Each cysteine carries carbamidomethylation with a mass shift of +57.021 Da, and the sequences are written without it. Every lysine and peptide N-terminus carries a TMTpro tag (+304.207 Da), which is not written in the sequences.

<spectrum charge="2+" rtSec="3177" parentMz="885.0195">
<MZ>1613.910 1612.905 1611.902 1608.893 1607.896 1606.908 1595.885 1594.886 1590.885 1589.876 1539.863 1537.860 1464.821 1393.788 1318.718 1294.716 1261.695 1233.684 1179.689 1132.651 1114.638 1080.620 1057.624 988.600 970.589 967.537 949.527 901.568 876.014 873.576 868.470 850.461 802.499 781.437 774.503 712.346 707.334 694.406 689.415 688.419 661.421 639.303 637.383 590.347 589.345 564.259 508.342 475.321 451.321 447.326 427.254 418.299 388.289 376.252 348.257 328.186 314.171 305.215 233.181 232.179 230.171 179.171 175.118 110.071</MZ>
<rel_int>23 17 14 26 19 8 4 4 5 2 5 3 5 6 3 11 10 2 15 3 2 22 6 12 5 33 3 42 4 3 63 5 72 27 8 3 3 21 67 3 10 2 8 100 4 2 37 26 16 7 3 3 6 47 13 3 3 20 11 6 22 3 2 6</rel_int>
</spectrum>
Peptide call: AVDVLVSSGEGK
Conf.: 0.99
Alternatives: none
Molecular formula: C65[13C]14H135N15[15N]4O25 | Matched intensity: 78% | Backbone bonds with an ion: 11 of 11
Peak assignments:
451.32,y1
508.34,y2
637.38,y3
694.41,y4
781.44,y5
868.47,y6
967.54,y7
1080.62,y8
1179.69,y9
1294.72,y10
1393.79,y11
376.25,b1
475.32,b2
590.35,b3
689.42,b4
802.50,b5
901.57,b6
988.60,b7
1132.65,b9
1261.70,b10
1318.72,b11
850.46,y6-18
949.53,y7-18
970.59,b7-18
1057.62,b8-18
1114.64,b9-18
348.26,a1
447.33,a2
661.42,a4
774.50,a5
873.58,a6
876.01,precursor-18(2+)
314.17,internal-VDV
328.19,internal-DVL
427.25,internal-VDVL
305.22,tag ion

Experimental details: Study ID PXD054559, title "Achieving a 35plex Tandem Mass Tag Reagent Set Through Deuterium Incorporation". The analysed material came from Homo sapiens. Recorded for this sample: material: cells. The enzyme used for digestion was trypsin. Fragmentation mode: HCD.